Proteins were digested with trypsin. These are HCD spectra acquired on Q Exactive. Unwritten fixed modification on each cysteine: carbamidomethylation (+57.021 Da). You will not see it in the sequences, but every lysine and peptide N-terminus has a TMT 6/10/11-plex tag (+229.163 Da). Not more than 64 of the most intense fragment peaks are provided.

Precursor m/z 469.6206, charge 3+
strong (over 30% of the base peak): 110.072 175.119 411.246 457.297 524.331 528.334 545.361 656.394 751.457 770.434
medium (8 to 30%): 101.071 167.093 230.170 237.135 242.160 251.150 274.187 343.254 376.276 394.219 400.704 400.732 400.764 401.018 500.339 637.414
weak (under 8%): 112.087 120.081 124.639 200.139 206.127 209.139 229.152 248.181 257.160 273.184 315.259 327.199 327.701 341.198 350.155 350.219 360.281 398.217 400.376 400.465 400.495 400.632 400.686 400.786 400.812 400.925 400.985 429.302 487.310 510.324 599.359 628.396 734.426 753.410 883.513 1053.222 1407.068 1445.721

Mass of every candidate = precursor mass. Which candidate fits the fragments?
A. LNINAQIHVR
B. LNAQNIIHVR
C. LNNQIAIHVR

B, peptide LNAQNIIHVR. A count of matched b and y ions gives 8 for A, 13 for B and 8 for C.

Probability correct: 0.99
Assignments: Q immonium at 101.071, H immonium at 110.072, R-NH3 immonium at 112.087, y1 at 175.119, y3++ at 206.127, internal HV-CO at 209.139, whole tag at 230.170, internal HV at 237.135, internal IH at 251.150, y2-NH3 at 257.160, y2 at 274.187, a1 at 315.259, b1 at 343.254, internal IHV at 350.219, y3-NH3 at 394.219, y3 at 411.246, a2 at 429.302, b2 at 457.297, a3 at 500.339, b3-H2O at 510.324, y4 at 524.331, b3 at 528.334, a4 at 628.396, y5 at 637.414, b4 at 656.394, y6-NH3 at 734.426, y6 at 751.457, b5-NH3 at 753.410, b5 at 770.434, b6 at 883.513